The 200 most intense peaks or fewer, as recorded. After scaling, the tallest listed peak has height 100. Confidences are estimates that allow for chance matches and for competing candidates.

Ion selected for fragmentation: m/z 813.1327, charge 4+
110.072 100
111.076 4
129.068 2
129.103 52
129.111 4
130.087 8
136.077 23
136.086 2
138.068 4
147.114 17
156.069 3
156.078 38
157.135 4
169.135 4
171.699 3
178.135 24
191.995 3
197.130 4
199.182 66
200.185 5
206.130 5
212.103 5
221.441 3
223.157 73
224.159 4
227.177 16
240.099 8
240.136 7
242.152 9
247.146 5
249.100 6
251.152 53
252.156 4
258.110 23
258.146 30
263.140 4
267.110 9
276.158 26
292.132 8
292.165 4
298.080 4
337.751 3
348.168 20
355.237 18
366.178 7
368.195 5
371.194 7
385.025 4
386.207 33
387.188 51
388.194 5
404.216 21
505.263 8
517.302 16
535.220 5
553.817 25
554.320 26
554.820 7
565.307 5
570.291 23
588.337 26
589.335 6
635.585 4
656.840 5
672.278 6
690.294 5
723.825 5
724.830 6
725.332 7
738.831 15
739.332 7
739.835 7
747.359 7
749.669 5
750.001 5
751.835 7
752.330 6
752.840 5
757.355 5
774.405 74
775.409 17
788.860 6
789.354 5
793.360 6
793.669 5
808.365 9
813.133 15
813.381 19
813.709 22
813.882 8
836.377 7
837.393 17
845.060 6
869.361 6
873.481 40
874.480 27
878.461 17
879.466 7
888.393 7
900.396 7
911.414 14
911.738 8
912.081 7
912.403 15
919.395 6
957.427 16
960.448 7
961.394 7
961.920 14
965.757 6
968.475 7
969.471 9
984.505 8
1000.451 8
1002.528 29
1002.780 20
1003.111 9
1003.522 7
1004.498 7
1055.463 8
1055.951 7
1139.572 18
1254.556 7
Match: (+42.01)-IDAGYRHIDC(+57.02)AYVYQNEHEVGEAIQEK
Estimated probability: 0.90
Mods: acetylation on the N-terminus and carbamidomethylation on C10
Chemical formula: C141H209N39O48S
Calculated mass: 3248.4833 Da
Mass error: +5.7 ppm
From protein: Aldo-keto reductase family 1 member B10 (AKR1B10, O60218)
Location: 36-62
Organism: Homo sapiens
Observed mass: 3248.502 Da
Order not shown by the fragments: I1-A11, Y12-V13, Y14-E17
Assigned peaks: 147.11 -> y1, 276.16 -> y2, 404.22 -> y3, 517.30 -> y4, 588.34 -> y5, 774.41 -> y7, 873.48 -> y8, 1002.53 -> y9, 1139.57 -> y10, 570.29 -> y10 2+, 837.39 -> y14 2+, 968.48 -> y16 2+, 788.86 -> b13 2+, 1055.95 -> b17 2+, 845.06 -> b21 3+, 129.10 -> y1-H2O, 130.09 -> y1-NH3, 258.15 -> y2-H2O, 386.21 -> y3-H2O, 387.19 -> y3-NH3, 984.51 -> y9-H2O, 747.36 -> y13-NH3 2+, 813.13 -> precursor 4+, 129.07 -> int(AG), 223.16 -> int(HI-CO), 240.10 -> int(QE-H2O), 242.15 -> int(IQ), 249.10 -> int(EH-H2O), 251.15 -> int(HI), 258.11 -> int(QE), 263.14 -> int(YV), 267.11 -> int(EH), 292.13 -> int(YQ), 366.18 -> int(HID), 371.19 -> int(IQE), 535.22 -> int(YQNE), 110.07 -> immonium H, 136.08 -> immonium Y, 111.08 -> immonium H 13C, 224.16 -> int(HI-CO) 13C, 252.16 -> int(HI) 13C, 388.19 -> y3-NH3 13C, 775.41 -> y7 13C, 813.38 -> precursor 4+ 13C, 874.48 -> y8 13C

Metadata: Sample source (organism): Homo sapiens. Which fragmentation method? HCD.